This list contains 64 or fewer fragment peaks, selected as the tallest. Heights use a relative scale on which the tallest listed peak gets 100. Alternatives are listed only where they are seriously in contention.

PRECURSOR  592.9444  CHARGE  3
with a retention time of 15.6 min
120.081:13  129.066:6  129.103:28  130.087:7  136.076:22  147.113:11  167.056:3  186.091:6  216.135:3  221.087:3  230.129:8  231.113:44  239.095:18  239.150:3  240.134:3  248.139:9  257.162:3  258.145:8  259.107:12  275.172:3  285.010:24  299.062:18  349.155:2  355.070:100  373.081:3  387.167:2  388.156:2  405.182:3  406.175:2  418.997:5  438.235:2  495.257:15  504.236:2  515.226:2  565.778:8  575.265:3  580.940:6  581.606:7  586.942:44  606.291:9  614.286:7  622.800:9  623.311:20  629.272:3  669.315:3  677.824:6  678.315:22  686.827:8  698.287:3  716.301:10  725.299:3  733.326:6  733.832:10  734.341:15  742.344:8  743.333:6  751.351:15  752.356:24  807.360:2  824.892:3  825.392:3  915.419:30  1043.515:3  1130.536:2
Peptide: QFEQNSKYEQGYQK
Conf.: near certain
Mods: none
Mass error: -0.1 ppm
Bond coverage: 13 of 13
Protein's organism: Homo sapiens
Order not fixed by the main ion series: none
Fragment assignments: 586.942 precursor-H2O+++; 915.419 y7+; 129.103 y1-H2O+; 752.356 y6+; 678.315 y11-NH3++; 136.076 Y immonium; 623.311 y5+; 734.341 y6-H2O+; 751.351 y12++; 495.257 y4+; 120.081 F immonium; 259.107 b2-NH3+; 147.113 y1+; 716.301 b6-H2O+; 606.291 y5-NH3+; 622.800 y10++; 248.139 a2+; 742.344 y12-H2O++; 258.145 y2-NH3+; 565.778 y9++; 686.827 y11++; 614.286 y10-NH3++; 130.087 y1-NH3+; 677.824 y11-H2O++; 275.172 y2+; 825.392 y13++ 13C; 629.272 b5-H2O+; 257.162 y2-H2O+; 1043.515 y8+; 405.182 b3+; 824.892 y13++; 216.135 internal SK; 387.167 b3-H2O+; 515.226 b4-H2O+; 504.236 b8-H2O++; 438.235 y3+

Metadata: The sample originates from Homo sapiens. Proteolysis was carried out with trypsin. Fragmented by HCD.